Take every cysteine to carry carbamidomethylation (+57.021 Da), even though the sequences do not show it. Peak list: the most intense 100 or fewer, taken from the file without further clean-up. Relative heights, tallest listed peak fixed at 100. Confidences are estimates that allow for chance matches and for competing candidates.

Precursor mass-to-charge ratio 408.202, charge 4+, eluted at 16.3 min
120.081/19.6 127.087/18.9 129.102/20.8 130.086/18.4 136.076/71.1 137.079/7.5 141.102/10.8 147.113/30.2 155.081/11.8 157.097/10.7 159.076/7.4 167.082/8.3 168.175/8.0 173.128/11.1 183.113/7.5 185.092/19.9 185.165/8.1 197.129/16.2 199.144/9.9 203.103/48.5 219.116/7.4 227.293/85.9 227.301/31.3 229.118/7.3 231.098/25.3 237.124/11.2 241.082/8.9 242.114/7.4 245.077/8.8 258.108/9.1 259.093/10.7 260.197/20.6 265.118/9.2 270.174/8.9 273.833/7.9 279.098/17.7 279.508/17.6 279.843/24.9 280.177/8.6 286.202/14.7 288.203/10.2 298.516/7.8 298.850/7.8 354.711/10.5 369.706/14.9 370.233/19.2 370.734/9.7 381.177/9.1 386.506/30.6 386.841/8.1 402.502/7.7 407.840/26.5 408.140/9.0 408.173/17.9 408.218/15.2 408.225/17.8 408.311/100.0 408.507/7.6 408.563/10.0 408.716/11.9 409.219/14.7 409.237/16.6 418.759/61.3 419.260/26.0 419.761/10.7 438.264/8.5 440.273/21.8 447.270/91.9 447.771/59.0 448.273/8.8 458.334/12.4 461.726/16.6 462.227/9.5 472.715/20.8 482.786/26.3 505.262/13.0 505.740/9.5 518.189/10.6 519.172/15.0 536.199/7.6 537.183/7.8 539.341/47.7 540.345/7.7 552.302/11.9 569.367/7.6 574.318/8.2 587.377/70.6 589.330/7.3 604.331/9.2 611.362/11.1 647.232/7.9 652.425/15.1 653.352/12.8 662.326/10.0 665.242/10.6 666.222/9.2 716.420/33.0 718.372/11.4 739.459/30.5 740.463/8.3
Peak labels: 129.102 -> y1-H2O, 130.086 -> y1-NH3, 136.076 -> imm. Y, 137.079 -> imm. Y+i, 147.113 -> y1, 231.098 -> a2, 241.082 -> b2-H2O, 242.114 -> int(GPS), 258.108 -> int(EAG), 259.093 -> b2, 270.174 -> y4^2, 279.508 -> y7^3, 298.516 -> y8^3, 298.850 -> y8^3+i, 370.233 -> y6^2, 370.734 -> y6^2+i, 408.140 -> int(EYD), 418.759 -> y7^2, 419.260 -> y7^2+i, 419.761 -> y7^2+2i, 438.264 -> y8-H2O^2, 440.273 -> y3, 447.270 -> y8^2, 447.771 -> y8^2+i, 448.273 -> y8^2+2i, 482.786 -> y9^2, 519.172 -> b4-H2O, 537.183 -> b4, 539.341 -> y4, 540.345 -> y4+i, 652.425 -> y5, 666.222 -> b5, 739.459 -> y6, 740.463 -> y6+i
Leading candidate: Q(+0.98)EYDEAGPSIVHRK - fair or QEYDEAGPSIVHRK selected as M+1 - speculative
Deamidation and a 13C precursor both add about 1 Da.
Observed mass: 1628.779 Da

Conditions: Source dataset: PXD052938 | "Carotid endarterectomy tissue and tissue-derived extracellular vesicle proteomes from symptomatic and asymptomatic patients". Biological source: Homo sapiens. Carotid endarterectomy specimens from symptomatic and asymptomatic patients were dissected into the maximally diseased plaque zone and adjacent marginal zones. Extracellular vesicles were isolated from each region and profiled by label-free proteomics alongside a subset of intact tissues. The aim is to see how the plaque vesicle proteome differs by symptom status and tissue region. The proteins underwent trypsin digestion. The measurements used Orbitrap Exploris 480 as the mass spectrometer and HCD for fragmentation.